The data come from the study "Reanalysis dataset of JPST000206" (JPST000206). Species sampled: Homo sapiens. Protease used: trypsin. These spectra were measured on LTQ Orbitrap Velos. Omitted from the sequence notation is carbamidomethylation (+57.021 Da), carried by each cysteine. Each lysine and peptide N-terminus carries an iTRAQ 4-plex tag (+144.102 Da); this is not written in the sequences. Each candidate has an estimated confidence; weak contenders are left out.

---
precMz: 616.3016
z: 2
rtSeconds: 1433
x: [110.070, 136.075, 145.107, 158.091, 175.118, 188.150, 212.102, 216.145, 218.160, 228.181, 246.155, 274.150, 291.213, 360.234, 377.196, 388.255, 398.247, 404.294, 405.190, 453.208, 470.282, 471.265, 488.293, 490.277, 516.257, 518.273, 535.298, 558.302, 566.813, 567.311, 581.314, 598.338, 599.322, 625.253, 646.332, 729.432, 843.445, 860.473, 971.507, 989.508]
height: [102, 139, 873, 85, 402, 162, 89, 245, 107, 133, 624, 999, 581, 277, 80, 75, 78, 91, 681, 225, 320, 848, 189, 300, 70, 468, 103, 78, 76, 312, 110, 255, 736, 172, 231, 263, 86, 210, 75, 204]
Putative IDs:
- EMLQQS[Phospho]K (firm, 99%)
Modified residues: phosphorylation on S6
Chemical formula: C43[13C]6H87N12[15N]2O18PS
Monoisotopic mass: 1230.5923 Da
Precursor error: -3.0 ppm
Matched intensity: 55%
Bond coverage: 5 of 6
Observed mass: 1230.589 Da
Residues whose order the peaks leave open: Q5-S6
Annotated peaks:
m/z 145.107: whole tag
m/z 246.155: a(1)
m/z 274.150: b(1)
m/z 291.213: y(1)
m/z 360.234: y(2)-H3PO4
m/z 377.196: a(2)
m/z 405.190: b(2)
m/z 488.293: y(3)-H3PO4
m/z 490.277: a(3)
m/z 518.273: b(3)
m/z 567.311: precursor-H3PO4²⁺
m/z 646.332: b(4)
m/z 729.432: y(5)-H3PO4
m/z 860.473: y(6)-H3PO4